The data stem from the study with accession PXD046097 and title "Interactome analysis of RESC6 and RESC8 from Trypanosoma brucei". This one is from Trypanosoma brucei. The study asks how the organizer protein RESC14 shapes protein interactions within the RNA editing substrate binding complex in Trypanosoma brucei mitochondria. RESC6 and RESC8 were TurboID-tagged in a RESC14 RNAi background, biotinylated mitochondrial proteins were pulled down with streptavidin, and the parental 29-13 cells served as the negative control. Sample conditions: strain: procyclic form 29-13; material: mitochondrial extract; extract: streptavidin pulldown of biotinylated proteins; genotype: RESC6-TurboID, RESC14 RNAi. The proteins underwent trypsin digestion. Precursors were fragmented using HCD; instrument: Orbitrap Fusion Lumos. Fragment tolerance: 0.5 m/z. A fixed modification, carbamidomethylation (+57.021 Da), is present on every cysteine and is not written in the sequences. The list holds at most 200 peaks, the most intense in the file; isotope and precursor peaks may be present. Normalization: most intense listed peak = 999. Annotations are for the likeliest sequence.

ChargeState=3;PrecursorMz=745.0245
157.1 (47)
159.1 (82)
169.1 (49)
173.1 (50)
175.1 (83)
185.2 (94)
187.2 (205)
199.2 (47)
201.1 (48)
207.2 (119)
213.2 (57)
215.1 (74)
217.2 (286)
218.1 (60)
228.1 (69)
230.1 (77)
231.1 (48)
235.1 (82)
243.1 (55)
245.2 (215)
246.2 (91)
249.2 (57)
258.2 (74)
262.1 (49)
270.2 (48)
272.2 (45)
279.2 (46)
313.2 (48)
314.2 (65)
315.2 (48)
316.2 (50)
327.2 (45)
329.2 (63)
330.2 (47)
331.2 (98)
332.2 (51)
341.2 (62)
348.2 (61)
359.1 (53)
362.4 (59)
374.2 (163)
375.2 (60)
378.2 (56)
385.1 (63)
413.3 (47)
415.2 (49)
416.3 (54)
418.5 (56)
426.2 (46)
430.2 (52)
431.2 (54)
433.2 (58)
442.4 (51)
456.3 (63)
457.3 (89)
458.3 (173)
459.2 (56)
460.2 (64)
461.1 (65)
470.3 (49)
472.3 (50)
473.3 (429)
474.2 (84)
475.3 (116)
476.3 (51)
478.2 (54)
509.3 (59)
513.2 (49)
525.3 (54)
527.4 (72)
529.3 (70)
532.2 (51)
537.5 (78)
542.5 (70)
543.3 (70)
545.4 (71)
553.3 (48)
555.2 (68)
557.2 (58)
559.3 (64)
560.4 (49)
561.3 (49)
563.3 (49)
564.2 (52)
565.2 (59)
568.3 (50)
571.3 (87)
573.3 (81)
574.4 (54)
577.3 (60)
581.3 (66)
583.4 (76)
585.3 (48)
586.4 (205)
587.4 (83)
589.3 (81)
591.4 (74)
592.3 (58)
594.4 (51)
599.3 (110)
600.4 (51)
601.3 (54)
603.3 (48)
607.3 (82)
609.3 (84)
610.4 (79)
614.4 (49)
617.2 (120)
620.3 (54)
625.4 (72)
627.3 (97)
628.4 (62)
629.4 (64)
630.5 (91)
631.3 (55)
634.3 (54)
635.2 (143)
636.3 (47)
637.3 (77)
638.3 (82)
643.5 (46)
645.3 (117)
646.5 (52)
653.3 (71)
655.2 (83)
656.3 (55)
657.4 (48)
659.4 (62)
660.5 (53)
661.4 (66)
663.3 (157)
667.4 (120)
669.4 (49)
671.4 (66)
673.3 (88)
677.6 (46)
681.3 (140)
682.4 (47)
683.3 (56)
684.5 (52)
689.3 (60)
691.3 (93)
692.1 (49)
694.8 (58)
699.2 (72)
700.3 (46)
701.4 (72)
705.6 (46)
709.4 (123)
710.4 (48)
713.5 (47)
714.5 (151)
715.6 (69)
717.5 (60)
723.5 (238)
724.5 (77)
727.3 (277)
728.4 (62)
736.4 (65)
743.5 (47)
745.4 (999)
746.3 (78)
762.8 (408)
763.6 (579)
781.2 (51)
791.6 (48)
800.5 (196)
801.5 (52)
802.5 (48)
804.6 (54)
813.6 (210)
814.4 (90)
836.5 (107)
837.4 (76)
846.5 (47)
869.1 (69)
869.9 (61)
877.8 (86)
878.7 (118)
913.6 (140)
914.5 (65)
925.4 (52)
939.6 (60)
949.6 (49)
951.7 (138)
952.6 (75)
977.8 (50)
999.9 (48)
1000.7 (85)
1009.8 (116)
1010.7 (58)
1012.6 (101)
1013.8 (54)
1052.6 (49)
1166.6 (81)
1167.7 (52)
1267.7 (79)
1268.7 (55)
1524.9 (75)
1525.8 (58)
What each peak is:
mz,ion
175.1,y1 +R
262.1,y2 +S
473.3,y4 +PN
586.4,y5 +L
723.5,y6 +H
836.5,y7 +L
949.6,y8 +L
1166.6,y10 +GC
1267.7,y11 +T
714.5,y12(2+) +C
1524.9,y13 +P
762.8,y13(2+)
813.6,y14(2+) +T
951.7,y16(2+) +FE
235.1,b2 +FS
709.4,b6
245.2,y2-NH3
217.2,b2-H2O
207.2,a2
474.2,y4+i
587.4,y5+i
710.4,b6+i
724.5,y6+i
1167.7,y10+i
1268.7,y11+i
1525.8,y13+i
Hits: {"FSPFETPCTGCLLHLPNSR": "99%"}
PTMs: only the fixed ones; Formula: C98H149N27O29S2; Monoisotopic mass: 2232.0456 Da; Matched intensity: 21%; Cleavages seen: 14 of 18; Source protein: PD-(D/E)XK endonuclease-like domain-containing protein (Tb10.70.5550, Q38C24); Taxon: Trypanosoma brucei; Measured neutral mass: 2232.052 Da; Residues whose order the peaks leave open: F1-S2, F4-E5, G10-C11, P16-N17